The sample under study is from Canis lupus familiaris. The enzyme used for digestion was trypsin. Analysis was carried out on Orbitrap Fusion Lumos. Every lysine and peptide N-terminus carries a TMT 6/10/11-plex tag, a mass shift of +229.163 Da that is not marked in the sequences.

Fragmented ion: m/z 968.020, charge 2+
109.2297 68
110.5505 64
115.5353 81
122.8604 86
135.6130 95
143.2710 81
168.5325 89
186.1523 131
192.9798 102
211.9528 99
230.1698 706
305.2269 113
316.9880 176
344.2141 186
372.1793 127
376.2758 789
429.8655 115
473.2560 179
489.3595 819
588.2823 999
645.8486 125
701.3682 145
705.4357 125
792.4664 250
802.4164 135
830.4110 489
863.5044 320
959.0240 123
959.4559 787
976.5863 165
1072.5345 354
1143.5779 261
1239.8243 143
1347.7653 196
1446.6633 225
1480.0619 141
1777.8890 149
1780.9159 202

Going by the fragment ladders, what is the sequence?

The neutral mass is 1934.025 Da for the 2+ precursor at m/z 968.020.

The y-ion series, read from the C-terminus, with a start of 19.018 (water plus a proton):
y1 376.2758: +357.2580 = K(+229.16)
y2 489.3595: +113.0837 = L/I
y4 705.4357: +216.0762 = tentatively C + L/I, or D + T, or E + S, order unknown
y5 792.4664: +87.0307 = S
y6 863.5044: +71.0380 = A
y7 976.5863: +113.0819 = L/I
y(n) 1347.7653: +371.1790 = a gap, left open
End of the y ladder to MH+: 587.27 = a gap, left open

b series, read from the N-terminus, beginning at a proton (1.007):
b1 344.2141: +343.2068 = N with the terminal +229.16
b2 473.2560: +129.0419 = E
b3 588.2823: +115.0263 = D
b4 701.3682: +113.0859 = L/I
b5 830.4110: +129.0428 = E
b6 959.4559: +129.0449 = E
b7 1072.5345: +113.0786 = L/I
b8 1143.5779: +71.0434 = A

So far the sequence reads NEDLEELAS[gap 216.0762]LK, with masses in place of the unread parts. L is written for L/I.

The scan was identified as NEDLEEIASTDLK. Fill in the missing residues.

TD accounts for the 216.0762 gap (calc. 216.075).
Its calculated mass is 1934.025 Da, and the precursor gives 1934.025.

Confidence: 99%
Marked peaks: intact tag (230.1698), b1 (344.2141), int LEE (372.1793), y1 (376.2758), b2 (473.2560), y2 (489.3595), b3 (588.2823), b4 (701.3682), y4 (705.4357), y5 (792.4664), a5 (802.4164), b5 (830.4110), y6 (863.5044), precursor-H2O^2 (959.0240), b6 (959.4559), y7 (976.5863), b7 (1072.5345), b8 (1143.5779), y10 (1347.7653)